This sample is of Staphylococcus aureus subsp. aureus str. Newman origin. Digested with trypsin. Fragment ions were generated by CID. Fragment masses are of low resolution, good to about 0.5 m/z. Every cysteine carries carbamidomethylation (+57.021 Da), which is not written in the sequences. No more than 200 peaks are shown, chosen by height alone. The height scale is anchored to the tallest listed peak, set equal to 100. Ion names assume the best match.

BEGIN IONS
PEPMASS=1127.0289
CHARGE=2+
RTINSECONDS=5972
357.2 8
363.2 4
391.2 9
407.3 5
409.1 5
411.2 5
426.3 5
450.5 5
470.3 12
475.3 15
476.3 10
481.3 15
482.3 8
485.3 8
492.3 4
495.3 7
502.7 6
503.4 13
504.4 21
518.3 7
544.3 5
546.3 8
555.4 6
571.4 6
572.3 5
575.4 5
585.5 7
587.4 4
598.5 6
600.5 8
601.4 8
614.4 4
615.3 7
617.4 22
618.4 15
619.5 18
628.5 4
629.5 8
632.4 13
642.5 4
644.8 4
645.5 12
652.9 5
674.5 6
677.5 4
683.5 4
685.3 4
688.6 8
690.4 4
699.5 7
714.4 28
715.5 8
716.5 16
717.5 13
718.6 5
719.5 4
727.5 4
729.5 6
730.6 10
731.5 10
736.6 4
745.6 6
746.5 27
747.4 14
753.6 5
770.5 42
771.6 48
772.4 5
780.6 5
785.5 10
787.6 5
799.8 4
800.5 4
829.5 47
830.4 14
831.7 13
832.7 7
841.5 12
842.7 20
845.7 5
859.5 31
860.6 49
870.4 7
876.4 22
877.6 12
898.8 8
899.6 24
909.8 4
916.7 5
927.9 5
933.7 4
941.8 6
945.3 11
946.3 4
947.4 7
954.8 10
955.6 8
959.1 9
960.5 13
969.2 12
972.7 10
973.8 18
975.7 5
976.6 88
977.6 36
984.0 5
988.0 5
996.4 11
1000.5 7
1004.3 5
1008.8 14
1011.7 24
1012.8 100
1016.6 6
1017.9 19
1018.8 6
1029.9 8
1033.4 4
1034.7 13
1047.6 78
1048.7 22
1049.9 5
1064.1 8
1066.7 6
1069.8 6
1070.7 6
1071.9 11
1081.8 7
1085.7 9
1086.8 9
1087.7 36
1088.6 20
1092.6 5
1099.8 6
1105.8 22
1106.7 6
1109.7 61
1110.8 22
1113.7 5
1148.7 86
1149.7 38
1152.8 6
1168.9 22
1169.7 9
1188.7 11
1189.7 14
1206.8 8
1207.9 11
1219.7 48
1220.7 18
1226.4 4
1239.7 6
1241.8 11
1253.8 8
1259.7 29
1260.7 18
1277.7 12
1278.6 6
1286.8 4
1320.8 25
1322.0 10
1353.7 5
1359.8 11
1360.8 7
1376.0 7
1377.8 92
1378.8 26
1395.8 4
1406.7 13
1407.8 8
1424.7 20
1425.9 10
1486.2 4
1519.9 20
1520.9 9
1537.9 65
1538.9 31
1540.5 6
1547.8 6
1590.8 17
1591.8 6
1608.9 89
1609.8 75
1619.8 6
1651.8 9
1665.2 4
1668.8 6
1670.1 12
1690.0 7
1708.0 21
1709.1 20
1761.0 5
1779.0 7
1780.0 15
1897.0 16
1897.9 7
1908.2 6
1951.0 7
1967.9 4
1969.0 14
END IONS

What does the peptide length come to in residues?
21 residues in total.

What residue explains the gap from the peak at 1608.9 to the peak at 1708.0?
Peak-to-peak difference 99.1; matches valine (V), residue mass 99.1.

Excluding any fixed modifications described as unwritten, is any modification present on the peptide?
Yes, list a heavy SILAC label on R21.

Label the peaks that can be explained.
357.2  y3 +ATR(+10.01)
470.3  y4 +L
585.5  y5 +D
714.4  y6 +E
829.5  y7 +D
976.6  y8 +F
1047.6  y9 +A
1148.7  y10 +T
1219.7  y11 +A
1320.8  y12 +T
1377.8  y13 +G
1537.9  y14 +C
1608.9  y15 +A
1708.0  y16 +V
1779.0  y17 +A
475.3  b4
645.5  b6 +AV
716.5  b7 +A
876.4  b8 +C
1034.7  b10 +GT
1105.8  b11 +A
1206.8  b12 +T
1277.7  b13 +A
1424.7  b14 +F
1668.8  b16 +DE
1897.0  b18 +DL
1359.8  y13-H2O
1590.8  y15-H2O
1761.0  y17-H2O
628.5  b6-NH3
699.5  b7-NH3
859.5  b8-NH3
1016.6  b10-H2O
1188.7  b12-H2O
1189.7  b12-NH3
1259.7  b13-H2O
1406.7  b14-H2O
1651.8  b16-NH3
1951.0  b19-NH3
617.4  a6
688.6  a7
715.5  y6 isotope
830.4  y7 isotope
877.6  b8 isotope
977.6  y8 isotope
1048.7  y9 isotope
1106.7  b11 isotope
1149.7  y10 isotope
1220.7  y11 isotope
1260.7  b13-H2O isotope
1278.6  b13 isotope
1322.0  y12 isotope
1378.8  y13 isotope
1425.9  b14 isotope
1538.9  y14 isotope
1609.8  y15 isotope
1709.1  y16 isotope
1897.9  b18 isotope

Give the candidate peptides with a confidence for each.
AFQQAVACGTATAFDEDLATR(+10.01)
Est. probability: 0.99